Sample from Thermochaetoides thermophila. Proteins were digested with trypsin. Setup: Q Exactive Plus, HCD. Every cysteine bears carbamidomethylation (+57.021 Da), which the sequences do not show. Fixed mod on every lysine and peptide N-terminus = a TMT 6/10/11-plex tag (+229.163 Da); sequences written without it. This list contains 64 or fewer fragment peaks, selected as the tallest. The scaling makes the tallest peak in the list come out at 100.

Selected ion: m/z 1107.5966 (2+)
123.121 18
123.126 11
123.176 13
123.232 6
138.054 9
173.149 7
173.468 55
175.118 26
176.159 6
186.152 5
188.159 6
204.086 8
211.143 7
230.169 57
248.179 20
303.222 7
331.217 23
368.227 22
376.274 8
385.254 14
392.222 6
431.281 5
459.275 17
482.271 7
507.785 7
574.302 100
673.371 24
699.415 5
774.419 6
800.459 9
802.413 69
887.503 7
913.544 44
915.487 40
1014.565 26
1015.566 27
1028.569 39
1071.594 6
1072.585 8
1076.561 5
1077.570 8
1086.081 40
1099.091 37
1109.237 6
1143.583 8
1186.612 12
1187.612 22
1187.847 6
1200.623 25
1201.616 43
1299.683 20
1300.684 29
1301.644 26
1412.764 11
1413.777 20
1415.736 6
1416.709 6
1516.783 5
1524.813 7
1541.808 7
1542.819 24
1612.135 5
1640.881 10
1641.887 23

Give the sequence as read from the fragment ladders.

Charge 2+ and m/z 1107.5966 put the neutral mass of the precursor at 2213.179 Da.

In the y series, reading runs from the C-terminus and begins at water plus a proton (19.018):
y1 175.118: +156.100 = R
y3 385.254: +210.136 = possibly L/I + P
y 699.415: +314.161 = a gap, left open
y 800.459: +101.044 = T
y 913.544: +113.085 = L/I
y 1028.569: +115.025 = D
y 1200.623: +172.054 = possibly D + G
y 1299.683: +99.060 = V
y 1412.764: +113.081 = L/I
y 1541.808: +129.044 = a mass that would fit E
y 1640.881: +99.073 = V
Subtract the last y ion from the whole peptide (MH+): 573.30 = a gap, left open

The b ladder begins at 1.007 (a proton) and is read from the N-terminus:
b1 331.217: +330.210 = T with the terminal +229.16
b2 459.275: +128.058 = Q
b3 574.302: +115.027 = D
b4 673.371: +99.069 = V
b5 802.413: +129.042 = a mass that would fit E
b6 915.487: +113.074 = L/I
b7 1014.565: +99.078 = V
b8 1071.594: +57.029 = G
b9 1186.612: +115.018 = D
b10 1301.644: +115.032 = D

Together the steps give TQDV(129.042 Da)LVGDDLT(314.161 Da)(210.136 Da)R, with each open stretch written as its mass. Mass does not tell L from I, so L stands for either.

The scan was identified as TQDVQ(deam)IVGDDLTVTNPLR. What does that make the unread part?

Q(deam) weighs 129.043, for the gap of 129.042.
VTN weighs 314.159, for the gap of 314.161.
PL weighs 210.137, for the gap of 210.136.
The peptide's calculated mass is 2213.174 Da.

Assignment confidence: very strong, 99%
Peak annotations: 175.118 y1 | 211.143 internal-PL | 230.169 intact tag | 303.222 a1 | 331.217 b1 | 368.227 y3-NH3 | 385.254 y3 | 431.281 a2 | 459.275 b2 | 482.271 y4-NH3 | 574.302 b3 | 673.371 b4 | 699.415 y6 | 774.419 a5 | 800.459 y7 | 802.413 b5 | 887.503 a6 | 913.544 y8 | 915.487 b6 | 1014.565 b7 | 1015.566 b7 M+1 | 1028.569 y9 | 1071.594 b8 | 1186.612 b9 | 1200.623 y11 | 1299.683 y12 | 1300.684 y12 M+1 | 1301.644 b10 | 1412.764 y13 | 1541.808 y14 | 1640.881 y15